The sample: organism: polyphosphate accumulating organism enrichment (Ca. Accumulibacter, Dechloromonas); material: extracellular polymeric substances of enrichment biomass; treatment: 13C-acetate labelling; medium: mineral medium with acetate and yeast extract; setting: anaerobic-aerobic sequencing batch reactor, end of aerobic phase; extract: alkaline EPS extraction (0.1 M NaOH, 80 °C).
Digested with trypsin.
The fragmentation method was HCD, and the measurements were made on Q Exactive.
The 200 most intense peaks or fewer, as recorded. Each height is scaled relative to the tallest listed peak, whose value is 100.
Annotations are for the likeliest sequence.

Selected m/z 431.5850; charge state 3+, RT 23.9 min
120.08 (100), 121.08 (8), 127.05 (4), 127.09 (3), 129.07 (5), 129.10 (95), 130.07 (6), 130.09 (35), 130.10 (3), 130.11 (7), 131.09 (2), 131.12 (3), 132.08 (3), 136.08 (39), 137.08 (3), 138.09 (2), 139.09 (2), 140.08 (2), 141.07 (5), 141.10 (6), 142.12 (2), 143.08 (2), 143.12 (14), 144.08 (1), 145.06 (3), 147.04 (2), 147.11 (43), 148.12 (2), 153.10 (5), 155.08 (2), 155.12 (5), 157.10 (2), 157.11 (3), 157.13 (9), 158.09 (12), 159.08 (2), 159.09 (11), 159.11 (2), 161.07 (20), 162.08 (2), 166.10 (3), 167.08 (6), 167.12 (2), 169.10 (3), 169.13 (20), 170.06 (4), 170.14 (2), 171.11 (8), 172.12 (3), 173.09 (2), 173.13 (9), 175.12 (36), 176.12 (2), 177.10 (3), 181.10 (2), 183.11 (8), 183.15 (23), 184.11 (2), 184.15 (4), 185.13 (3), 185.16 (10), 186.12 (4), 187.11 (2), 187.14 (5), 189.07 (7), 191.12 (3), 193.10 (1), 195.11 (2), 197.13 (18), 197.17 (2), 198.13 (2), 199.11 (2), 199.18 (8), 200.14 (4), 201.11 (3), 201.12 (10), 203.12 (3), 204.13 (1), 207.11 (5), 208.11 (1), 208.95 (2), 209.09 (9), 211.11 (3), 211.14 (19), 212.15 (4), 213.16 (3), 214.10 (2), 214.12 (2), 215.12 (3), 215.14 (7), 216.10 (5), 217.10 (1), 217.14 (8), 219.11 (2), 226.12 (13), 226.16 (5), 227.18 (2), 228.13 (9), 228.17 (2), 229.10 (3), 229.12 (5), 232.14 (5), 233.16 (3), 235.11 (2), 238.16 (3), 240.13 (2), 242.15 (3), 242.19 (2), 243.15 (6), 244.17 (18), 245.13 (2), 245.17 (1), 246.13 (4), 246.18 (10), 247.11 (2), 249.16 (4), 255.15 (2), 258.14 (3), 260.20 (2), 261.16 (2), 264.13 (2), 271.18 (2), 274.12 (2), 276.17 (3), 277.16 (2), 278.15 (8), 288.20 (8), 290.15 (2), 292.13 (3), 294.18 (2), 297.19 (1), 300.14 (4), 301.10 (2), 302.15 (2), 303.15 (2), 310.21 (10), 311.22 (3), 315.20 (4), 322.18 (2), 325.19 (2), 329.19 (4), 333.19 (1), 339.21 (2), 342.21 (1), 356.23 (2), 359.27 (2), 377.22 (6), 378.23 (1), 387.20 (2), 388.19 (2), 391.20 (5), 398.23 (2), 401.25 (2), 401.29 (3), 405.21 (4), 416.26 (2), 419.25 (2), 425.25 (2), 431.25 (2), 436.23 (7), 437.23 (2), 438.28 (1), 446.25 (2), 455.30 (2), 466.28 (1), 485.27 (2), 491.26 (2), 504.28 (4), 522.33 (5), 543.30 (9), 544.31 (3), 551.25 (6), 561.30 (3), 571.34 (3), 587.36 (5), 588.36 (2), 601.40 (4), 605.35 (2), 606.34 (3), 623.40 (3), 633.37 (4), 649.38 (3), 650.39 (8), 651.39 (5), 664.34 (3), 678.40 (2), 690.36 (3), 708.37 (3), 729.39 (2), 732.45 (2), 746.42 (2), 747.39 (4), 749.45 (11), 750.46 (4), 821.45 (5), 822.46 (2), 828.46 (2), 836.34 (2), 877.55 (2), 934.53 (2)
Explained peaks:
- y1-H2O, 129.10
- y1-NH3, 130.09
- y1-NH3+i, 131.09
- imm(Y), 136.08
- imm(Y)+i, 137.08
- y1, 147.11
- y1+i, 148.12
- a2, 161.07
- a2+i, 162.08
- b2, 189.07
- y2-H2O, 228.17
- y2, 246.18
- b5-NH3²⁺, 264.13
- b3, 302.15
- b6²⁺, 322.18
- y3, 359.27
- y4, 522.33
- y5-NH3, 633.37
- y5, 650.39
- y5+i, 651.39
- y6, 749.45
- y6+i, 750.46
- y7, 877.55
Proposed sequence: GMINKVQYLVK
Conf.: almost certain, 99%
Mods: none; Molecular formula: C59H101N15O15S; Error: +0.7 ppm; Cleavages seen: 9 of 10; Stretches of unproven order: G1-M2